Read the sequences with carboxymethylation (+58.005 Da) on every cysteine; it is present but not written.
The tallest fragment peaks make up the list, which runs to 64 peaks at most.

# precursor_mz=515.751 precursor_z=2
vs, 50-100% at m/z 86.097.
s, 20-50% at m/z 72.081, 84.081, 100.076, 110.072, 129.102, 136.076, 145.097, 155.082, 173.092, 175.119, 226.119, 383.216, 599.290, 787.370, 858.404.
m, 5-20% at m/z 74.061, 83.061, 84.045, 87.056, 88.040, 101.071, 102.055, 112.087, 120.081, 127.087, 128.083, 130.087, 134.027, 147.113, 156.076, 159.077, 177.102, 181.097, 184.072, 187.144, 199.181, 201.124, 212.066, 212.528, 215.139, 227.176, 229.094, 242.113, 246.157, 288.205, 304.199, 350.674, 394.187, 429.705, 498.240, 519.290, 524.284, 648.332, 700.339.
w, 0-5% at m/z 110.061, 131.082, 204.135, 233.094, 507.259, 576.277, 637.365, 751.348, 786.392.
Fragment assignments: 175.119 [y1 +R], 246.157 [y2 +A], 383.216 [y3 +H], 498.240 [y4 +D], 599.290 [y5 +T], 700.339 [y6 +T], 350.674 [y6(2+)], 787.370 [y7 +S], 394.187 [y7(2+)], 858.404 [y8 +A], 429.705 [y8(2+)], 173.092 [b2 +AT], 155.082 [b2-H2O], 226.119 [b3-H2O], 145.097 [a2], 74.061 [T immonium], 88.040 [D immonium], 110.072 [H immonium], 112.087 [R-NH3 immonium]
First choice: ATASTTDHAR (0.99)
Mods: none | Backbone bonds with an ion: 8 of 9 | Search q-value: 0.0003 | Protein match: Myelin basic protein (MBP, A0A5F4WE24) | Position in protein: 150-159 | Protein's organism: Callithrix jacchus | Measured neutral mass: 1029.487 Da | Specificity: one end was not made by the enzyme

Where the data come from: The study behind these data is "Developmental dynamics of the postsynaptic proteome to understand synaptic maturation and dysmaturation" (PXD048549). The study covers Callithrix jacchus and Mus musculus. Sample conditions: health: normal; time: adult; extract: postsynaptic density fraction. Proteolysis: trypsin. Instrument and fragmentation method: Q Exactive HF-X, HCD.